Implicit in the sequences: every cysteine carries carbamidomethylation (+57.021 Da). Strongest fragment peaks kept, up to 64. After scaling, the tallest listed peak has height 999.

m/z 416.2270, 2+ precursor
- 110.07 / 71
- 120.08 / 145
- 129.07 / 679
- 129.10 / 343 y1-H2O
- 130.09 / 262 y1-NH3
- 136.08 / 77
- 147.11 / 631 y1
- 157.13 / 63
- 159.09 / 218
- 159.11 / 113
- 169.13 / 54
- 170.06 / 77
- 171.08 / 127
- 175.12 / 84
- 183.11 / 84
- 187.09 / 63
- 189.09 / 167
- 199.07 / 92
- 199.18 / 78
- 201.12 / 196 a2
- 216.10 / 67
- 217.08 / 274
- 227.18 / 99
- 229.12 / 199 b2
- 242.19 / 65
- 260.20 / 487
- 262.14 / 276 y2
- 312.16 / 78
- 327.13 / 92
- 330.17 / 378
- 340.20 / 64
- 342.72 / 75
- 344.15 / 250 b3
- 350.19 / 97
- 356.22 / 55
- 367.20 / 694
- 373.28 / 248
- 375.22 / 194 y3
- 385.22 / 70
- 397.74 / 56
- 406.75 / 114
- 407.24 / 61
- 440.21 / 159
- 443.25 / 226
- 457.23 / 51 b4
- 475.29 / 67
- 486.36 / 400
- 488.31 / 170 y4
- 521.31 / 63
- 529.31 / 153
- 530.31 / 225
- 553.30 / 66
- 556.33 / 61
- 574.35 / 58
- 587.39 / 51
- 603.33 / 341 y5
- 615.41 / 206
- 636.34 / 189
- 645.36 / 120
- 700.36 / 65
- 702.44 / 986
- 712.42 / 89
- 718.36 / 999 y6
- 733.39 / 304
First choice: IDDILDK
ID confidence: more likely than not
Not ruled out: IDDLIDK (less likely)
I/L variants: identical fragment masses.
Neutral mass: 830.439 Da
Probable second peptide in the scan: VPDVQFK, 2+, precursor 416.73. Ions: b3 (312.16) | y4 (521.31) | y5 (636.34) | y6 (733.39)

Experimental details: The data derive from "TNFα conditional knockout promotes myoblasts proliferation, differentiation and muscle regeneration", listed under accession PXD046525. The sample was taken from Mus musculus. Digestion was done with trypsin. These are HCD spectra acquired on Orbitrap Exploris 480.